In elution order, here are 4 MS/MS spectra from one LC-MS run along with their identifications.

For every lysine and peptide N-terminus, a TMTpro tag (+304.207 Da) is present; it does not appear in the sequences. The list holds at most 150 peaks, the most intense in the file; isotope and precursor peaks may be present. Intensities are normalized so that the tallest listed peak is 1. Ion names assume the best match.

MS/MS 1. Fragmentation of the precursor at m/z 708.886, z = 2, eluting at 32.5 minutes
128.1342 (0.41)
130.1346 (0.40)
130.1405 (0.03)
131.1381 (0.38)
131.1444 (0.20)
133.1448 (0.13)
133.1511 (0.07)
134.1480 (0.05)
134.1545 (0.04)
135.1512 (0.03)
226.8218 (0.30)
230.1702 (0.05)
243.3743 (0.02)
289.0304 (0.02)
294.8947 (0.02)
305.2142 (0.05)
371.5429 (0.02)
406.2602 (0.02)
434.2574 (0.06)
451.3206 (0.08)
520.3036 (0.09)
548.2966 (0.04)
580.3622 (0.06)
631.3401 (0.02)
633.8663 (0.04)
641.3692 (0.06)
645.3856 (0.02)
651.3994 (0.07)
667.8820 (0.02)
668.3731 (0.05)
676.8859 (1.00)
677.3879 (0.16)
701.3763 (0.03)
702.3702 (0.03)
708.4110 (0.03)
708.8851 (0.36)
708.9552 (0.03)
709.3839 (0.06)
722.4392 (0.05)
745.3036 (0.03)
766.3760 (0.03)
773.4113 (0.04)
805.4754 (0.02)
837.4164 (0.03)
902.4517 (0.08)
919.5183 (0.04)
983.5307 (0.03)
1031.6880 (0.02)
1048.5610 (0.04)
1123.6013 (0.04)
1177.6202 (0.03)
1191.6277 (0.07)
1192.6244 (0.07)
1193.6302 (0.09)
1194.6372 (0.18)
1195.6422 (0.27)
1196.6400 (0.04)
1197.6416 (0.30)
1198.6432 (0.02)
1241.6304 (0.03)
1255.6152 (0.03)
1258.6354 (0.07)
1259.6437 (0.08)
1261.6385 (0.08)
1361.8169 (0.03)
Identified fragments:
ion	m/z
y1	451.3206
y2	580.3622
y3	651.3994
y4	722.4392
y6	983.5307
b1	434.2574
b2	548.2966
b4	766.3760
b5	837.4164
y5-CH4SO	805.4754
y6-CH4SO	919.5183
b3-CH4SO	631.3401
b4-CH4SO	702.3702
b5-CH4SO	773.4113
b6-CH4SO	902.4517
a1	406.2602
a2	520.3036
p-CH4SO^2+	676.8859
p^2+	708.8851
cleaved tag	305.2142
tag reporter	128.1342
tag reporter	130.1346
tag reporter	130.1405
tag reporter	131.1381
tag reporter	131.1444
tag reporter	133.1448
tag reporter	133.1511
tag reporter	134.1480
tag reporter	134.1545
tag reporter	135.1512
p-CH4SO^2+ isotope	677.3879
p^2+ isotope	709.3839
ID: ENM[Oxidation]AAEK [0.90]
Mods: oxidation on M3
Precursor neutral mass: 1415.757 Da

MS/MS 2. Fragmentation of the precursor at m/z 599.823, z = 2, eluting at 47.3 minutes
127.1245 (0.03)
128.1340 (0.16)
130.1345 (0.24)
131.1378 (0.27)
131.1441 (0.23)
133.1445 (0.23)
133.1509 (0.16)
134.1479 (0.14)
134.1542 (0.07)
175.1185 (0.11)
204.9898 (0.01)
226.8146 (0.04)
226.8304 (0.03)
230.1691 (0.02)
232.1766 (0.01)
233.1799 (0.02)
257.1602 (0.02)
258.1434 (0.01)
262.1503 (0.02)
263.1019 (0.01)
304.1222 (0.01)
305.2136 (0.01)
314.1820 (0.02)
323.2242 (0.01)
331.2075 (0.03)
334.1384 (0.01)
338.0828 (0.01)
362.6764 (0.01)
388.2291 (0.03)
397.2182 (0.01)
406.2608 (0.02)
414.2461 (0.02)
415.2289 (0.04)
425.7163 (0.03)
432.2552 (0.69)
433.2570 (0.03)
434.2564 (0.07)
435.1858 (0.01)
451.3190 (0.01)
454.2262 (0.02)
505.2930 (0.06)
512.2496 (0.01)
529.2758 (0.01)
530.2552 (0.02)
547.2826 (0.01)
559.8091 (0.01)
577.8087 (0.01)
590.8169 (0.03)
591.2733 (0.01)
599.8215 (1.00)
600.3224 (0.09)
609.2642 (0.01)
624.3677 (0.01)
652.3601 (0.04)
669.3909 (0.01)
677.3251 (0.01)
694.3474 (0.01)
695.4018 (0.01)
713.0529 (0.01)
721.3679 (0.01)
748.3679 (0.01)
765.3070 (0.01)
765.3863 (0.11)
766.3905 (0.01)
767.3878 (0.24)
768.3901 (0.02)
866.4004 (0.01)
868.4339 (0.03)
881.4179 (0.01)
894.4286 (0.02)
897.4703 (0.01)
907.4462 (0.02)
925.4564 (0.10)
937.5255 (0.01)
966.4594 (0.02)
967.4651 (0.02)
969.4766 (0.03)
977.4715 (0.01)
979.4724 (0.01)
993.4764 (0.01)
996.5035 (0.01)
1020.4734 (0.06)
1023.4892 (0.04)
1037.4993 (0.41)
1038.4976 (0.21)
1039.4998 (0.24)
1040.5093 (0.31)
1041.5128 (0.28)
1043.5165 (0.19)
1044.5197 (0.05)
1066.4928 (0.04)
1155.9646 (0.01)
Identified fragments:
ion	m/z
y1	175.1185
y3	331.2075
y4	432.2552
y5	547.2826
y6	694.3474
y7	765.3863
b1	434.2564
b2	505.2930
b3	652.3601
b4	767.3878
b5	868.4339
b6	925.4564
y2-NH3	257.1602
y3-NH3	314.1820
y4-H2O	414.2461
y4-NH3	415.2289
y5-H2O	529.2758
y5-NH3	530.2552
y6-NH3	677.3251
b6-H2O	907.4462
a1	406.2608
a3	624.3677
p-H2O^2+	590.8169
p^2+	599.8215
int(TGV)	258.1434
int(FD)	263.1019
int(AFD)	334.1384
int(AFDT)	435.1858
cleaved tag	305.2136
tag reporter	127.1245
tag reporter	128.1340
tag reporter	130.1345
tag reporter	131.1378
tag reporter	131.1441
tag reporter	133.1445
tag reporter	133.1509
tag reporter	134.1479
tag reporter	134.1542
y4 isotope	433.2570
p^2+ isotope	600.3224
y7 isotope	766.3905
b4 isotope	768.3901
ID: EAFDTGVR [0.99]
Mods: only the fixed ones
Precursor neutral mass: 1197.631 Da

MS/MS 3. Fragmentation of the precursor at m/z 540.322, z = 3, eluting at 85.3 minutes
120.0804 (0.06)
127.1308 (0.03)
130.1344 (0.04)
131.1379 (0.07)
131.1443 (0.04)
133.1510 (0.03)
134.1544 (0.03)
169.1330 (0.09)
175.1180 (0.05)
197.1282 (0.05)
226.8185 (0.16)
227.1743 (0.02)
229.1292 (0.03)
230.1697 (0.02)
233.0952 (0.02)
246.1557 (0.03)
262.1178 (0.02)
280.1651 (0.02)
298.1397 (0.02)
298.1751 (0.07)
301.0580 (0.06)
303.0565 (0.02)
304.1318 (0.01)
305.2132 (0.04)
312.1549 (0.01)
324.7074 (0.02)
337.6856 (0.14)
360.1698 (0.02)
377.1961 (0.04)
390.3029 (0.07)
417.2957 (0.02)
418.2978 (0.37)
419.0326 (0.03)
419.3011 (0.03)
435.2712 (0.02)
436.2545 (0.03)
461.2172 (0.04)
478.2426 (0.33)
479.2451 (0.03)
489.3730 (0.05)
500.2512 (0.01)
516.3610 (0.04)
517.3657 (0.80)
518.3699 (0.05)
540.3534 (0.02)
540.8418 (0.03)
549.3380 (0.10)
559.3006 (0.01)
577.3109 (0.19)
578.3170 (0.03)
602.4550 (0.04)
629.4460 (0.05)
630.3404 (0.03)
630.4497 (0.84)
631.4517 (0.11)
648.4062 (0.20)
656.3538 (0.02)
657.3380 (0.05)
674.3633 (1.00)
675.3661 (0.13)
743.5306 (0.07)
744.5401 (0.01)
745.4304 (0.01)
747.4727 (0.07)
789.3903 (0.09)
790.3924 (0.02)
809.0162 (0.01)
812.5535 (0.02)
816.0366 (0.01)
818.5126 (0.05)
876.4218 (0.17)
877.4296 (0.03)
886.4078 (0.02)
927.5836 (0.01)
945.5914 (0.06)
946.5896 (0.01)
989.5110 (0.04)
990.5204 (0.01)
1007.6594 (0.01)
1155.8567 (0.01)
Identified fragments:
ion	m/z
y1	175.1180
y2	246.1557
y3	377.1961
y4	478.2426
y5	577.3109
y6	674.3633
y6^2+	337.6856
y7	789.3903
y8	876.4218
y9	989.5110
b1	418.2978
b2	517.3657
b3	630.4497
b4	743.5306
b6	945.5914
y2-NH3	229.1292
y3-NH3	360.1698
y4-NH3	461.2172
y5-H2O	559.3006
y6-H2O	656.3538
y6-NH3	657.3380
b5-H2O	812.5535
b6-H2O	927.5836
a1	390.3029
a2	489.3730
a3	602.4550
int(PV-CO)	169.1330
int(PV)	197.1282
int(LL)	227.1743
int(TM)	233.0952
int(PVT-H2O)	280.1651
int(PVT)	298.1751
int(TMA)	304.1318
int(DPV)	312.1549
int(PVTMA)	500.2512
cleaved tag	305.2132
tag reporter	127.1308
tag reporter	130.1344
tag reporter	131.1379
tag reporter	131.1443
tag reporter	133.1510
tag reporter	134.1544
b1 isotope	419.3011
y4 isotope	479.2451
b2 isotope	518.3699
y5 isotope	578.3170
b3 isotope	631.4517
y6 isotope	675.3661
b4 isotope	744.5401
y7 isotope	790.3924
y8 isotope	877.4296
b6 isotope	946.5896
y9 isotope	990.5204
ID: LVLLSDPVTMAR [0.99]
Mods: only the fixed ones
Precursor neutral mass: 1617.944 Da

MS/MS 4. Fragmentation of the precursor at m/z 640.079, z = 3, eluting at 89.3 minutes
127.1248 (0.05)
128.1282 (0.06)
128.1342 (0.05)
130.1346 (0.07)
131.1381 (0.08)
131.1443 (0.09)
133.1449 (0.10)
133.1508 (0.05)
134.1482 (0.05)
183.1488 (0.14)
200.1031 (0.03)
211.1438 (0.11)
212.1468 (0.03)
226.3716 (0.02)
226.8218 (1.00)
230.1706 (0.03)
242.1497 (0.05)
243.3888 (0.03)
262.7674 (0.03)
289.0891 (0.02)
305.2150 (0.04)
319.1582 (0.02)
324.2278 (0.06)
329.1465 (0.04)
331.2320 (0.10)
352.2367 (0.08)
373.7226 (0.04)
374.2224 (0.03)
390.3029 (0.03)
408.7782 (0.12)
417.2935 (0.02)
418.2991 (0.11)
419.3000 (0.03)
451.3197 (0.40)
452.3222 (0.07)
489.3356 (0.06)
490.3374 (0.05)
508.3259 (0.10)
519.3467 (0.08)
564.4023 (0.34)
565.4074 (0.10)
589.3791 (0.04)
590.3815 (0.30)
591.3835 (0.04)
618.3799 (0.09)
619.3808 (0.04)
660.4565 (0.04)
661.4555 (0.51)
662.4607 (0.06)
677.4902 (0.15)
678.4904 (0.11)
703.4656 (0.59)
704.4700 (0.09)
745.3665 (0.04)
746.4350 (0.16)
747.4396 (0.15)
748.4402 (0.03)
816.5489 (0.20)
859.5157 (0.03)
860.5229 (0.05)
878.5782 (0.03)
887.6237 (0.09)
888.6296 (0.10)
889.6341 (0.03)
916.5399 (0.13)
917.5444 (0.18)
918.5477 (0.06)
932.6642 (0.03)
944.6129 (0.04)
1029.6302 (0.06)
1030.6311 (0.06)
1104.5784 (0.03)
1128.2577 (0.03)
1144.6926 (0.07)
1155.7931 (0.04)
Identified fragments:
ion	m/z
y1	451.3197
y2	564.4023
y3	661.4555
y3^2+	331.2320
b2	519.3467
b3	590.3815
b4	703.4656
b5	816.5489
b6	944.6129
b8	1144.6926
int(LP-CO)	183.1488
int(QA)	200.1031
int(LP)	211.1438
int(LQ)	242.1497
int(LPL)	324.2278
int(QAE)	329.1465
cleaved tag	305.2150
tag reporter	127.1248
tag reporter	128.1282
tag reporter	128.1342
tag reporter	130.1346
tag reporter	131.1381
tag reporter	131.1443
tag reporter	133.1449
tag reporter	133.1508
tag reporter	134.1482
int(LP) isotope	212.1468
y1 isotope	452.3222
y2 isotope	565.4074
b3 isotope	591.3835
y3 isotope	662.4607
b4 isotope	704.4700
ID: TLALLQAELPLK [0.99]
Mods: only the fixed ones
Precursor neutral mass: 1917.215 Da
Probable second peptide in the scan: IAEQIGLPIIIK/3 at m/z 639.42, with b2 489.3356, b3 618.3799, y3 677.4902, b4 746.4350, b5 859.5157, y5 887.6237, b6 916.5399, b7 1029.6302

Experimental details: Protease for the digest: trypsin. Instrument of acquisition: Orbitrap Fusion Lumos.